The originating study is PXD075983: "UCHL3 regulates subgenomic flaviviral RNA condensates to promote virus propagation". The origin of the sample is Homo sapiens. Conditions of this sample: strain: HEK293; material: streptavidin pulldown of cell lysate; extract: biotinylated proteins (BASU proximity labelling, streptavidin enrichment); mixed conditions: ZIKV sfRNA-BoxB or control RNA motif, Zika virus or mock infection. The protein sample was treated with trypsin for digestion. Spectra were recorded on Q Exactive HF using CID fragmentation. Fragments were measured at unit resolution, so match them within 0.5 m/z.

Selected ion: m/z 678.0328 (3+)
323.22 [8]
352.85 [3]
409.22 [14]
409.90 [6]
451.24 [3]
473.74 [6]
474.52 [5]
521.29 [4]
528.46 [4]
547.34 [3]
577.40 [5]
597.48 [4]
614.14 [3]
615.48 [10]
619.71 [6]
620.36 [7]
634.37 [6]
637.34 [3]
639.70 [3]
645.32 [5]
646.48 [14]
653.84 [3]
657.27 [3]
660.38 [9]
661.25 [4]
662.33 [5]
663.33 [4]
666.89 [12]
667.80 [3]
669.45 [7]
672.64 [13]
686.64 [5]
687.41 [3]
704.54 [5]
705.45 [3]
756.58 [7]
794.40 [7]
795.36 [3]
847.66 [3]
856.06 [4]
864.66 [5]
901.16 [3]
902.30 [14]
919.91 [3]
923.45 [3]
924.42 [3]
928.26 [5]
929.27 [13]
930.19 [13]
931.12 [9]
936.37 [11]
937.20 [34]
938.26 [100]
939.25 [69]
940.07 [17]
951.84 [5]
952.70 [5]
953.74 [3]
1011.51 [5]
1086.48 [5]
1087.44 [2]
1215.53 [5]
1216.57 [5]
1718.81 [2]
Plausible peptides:
1. [+304.2071]-SEGSEYEEIPK[+304.2071]R (0.50)
2. [+304.2071]-SEGSEYEELPK[+304.2071]R (0.50)
I/L variants: identical fragment masses.
Observed mass: 2031.077 Da
Labelled peaks (top candidate): [(352.85, "y3^2"), (409.22, "y4^2"), (521.29, "b2"), (756.58, "y10^2"), (794.40, "b5"), (795.36, "b5 M+1"), (929.27, "b11^2"), (1086.48, "b7"), (1087.44, "b7 M+1"), (1215.53, "b8")]